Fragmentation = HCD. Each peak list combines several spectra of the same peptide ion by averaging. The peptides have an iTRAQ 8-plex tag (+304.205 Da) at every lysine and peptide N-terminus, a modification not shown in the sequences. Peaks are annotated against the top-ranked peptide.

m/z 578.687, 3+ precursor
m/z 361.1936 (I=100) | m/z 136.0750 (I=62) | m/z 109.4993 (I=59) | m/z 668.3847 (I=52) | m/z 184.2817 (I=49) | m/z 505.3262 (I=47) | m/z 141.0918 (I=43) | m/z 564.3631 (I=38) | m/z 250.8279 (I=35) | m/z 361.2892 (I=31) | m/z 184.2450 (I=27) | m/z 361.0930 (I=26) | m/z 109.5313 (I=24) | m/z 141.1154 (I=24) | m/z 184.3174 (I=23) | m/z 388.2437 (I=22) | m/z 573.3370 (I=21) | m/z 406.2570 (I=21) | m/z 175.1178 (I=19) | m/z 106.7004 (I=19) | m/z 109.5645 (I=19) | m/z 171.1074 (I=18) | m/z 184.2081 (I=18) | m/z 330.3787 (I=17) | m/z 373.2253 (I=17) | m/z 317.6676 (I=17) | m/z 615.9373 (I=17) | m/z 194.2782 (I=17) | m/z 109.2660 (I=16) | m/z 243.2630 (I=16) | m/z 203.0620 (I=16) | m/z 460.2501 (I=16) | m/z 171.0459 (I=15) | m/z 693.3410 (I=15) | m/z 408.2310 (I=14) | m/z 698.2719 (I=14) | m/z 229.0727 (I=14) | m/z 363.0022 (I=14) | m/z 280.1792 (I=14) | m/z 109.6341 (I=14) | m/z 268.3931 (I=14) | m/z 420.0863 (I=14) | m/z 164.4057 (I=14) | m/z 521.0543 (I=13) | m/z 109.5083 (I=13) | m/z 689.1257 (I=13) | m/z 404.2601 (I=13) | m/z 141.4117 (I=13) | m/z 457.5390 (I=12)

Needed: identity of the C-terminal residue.
Arginine, i.e. R.

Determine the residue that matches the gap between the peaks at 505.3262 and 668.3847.
Observed difference: 163.0585. Matching residue: tyrosine (Y). Residue mass: 163.0633.

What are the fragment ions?
175.1178 y1 +R, 373.2253 y3 +PT, 460.2501 y4 +S, 573.3370 y5 +L, 406.2570 b1 +T, 505.3262 b2 +V, 668.3847 b3 +Y, 136.0750 immonium Y

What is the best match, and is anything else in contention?
TVYPLAVILSPTR
Reliability: secure, 99%